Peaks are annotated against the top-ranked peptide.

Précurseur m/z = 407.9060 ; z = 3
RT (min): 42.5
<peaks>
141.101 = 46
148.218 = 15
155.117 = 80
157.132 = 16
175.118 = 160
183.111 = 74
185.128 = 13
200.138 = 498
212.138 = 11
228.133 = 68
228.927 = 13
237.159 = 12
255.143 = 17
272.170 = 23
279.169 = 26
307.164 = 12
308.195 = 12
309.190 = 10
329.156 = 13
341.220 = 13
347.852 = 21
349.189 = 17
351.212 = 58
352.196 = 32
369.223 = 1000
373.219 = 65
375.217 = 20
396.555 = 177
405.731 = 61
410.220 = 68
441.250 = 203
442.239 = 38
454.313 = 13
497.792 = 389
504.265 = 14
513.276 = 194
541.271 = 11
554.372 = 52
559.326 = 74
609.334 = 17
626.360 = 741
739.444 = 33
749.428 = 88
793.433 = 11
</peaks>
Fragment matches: 369.223 = y3, 200.138 = a2, 497.792 = y9²⁺, 441.250 = y8²⁺, 175.118 = y1, 228.133 = b2, 405.731 = y7²⁺, 351.212 = y3-H2O, 442.239 = int. LRGD, 352.196 = y3-NH3, 272.170 = y2, 349.189 = y6²⁺, 255.143 = y2-NH3, 157.132 = int. LA-CO, 329.156 = int. RGD, 341.220 = b3, 454.313 = int. LALR, 185.128 = int. LA, 541.271 = y5, 793.433 = y7-NH3
Interpretation: NILALRGDPPR, probability 50%; else NLLALRGDPPR, probability 50%
Measured neutral mass: 1220.696 Da

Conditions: The study covers Yarrowia lipolytica and Rhodotorula toruloides. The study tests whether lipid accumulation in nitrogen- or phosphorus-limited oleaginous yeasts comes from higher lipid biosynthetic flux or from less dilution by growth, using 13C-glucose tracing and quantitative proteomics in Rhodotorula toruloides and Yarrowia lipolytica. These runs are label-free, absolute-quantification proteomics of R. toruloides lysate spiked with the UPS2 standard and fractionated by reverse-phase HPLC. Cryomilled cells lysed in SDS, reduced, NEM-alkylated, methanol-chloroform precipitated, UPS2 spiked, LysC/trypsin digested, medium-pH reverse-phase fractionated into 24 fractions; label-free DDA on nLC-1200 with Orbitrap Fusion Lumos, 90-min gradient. Sample conditions: strain: IFO0880; material: cells; method: label-free data-dependent acquisition, Orbitrap Fusion Lumos. Cleavage enzyme: trypsin. Fragmentation used: HCD.